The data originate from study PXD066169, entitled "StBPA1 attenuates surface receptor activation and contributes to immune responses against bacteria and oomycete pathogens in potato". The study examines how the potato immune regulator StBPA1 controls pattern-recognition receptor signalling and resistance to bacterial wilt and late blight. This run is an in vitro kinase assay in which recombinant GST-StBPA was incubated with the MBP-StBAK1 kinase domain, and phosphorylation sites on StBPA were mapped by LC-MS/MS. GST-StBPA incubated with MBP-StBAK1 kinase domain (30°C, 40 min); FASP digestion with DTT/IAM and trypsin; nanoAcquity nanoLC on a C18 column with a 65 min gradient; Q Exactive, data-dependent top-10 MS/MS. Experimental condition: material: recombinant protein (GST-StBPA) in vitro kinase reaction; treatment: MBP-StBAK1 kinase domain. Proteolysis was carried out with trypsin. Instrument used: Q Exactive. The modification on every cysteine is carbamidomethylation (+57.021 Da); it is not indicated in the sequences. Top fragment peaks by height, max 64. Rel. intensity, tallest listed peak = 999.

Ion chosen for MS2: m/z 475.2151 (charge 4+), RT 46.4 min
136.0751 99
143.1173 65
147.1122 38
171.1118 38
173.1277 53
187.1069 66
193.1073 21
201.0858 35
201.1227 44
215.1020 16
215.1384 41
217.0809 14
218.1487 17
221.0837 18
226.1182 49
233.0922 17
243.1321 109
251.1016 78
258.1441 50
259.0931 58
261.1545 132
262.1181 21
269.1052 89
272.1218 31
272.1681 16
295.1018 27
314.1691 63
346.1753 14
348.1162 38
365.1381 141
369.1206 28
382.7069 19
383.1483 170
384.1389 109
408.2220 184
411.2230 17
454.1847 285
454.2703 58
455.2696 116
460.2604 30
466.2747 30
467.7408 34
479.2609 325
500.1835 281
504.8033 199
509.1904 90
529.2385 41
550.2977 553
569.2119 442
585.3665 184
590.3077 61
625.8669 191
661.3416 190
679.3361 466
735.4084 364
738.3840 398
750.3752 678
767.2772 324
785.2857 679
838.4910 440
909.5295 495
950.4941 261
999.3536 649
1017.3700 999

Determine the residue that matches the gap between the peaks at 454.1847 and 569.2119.
That is a gap of 115.0272, so it matches aspartate (D) (residue mass 115.0269).

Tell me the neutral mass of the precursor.
The m/z less the proton mass (1.00728), all multiplied by 4, is 1896.831 Da.

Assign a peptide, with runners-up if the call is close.
HMNADTDYSIAEAAFNK 99%

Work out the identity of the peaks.
mz,ion
136.0751,immonium Y
147.1122,y1
173.1277,internal SI-CO
201.0858,internal AE
201.1227,internal SI
217.0809,internal DT
233.0922,internal YS-H2O
251.1016,internal YS
261.1545,y2
262.1181,internal FN
269.1052,b2
272.1218,internal AEA
314.1691,internal IAE
365.1381,b3-H2O
383.1483,b3
384.1389,b7-H2O++
408.2220,y3
454.1847,b4
479.2609,y4
509.1904,b9-H2O++
550.2977,y5
569.2119,b5
679.3361,y6
750.3752,y7
767.2772,b7-H2O
785.2857,b7
950.4941,y9
1017.3700,b9-H2O

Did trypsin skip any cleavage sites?
No missed cleavages.

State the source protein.
Maltose/maltodextrin-binding periplasmic protein (malE, P0AEX9, Escherichia coli), residues 229 to 245.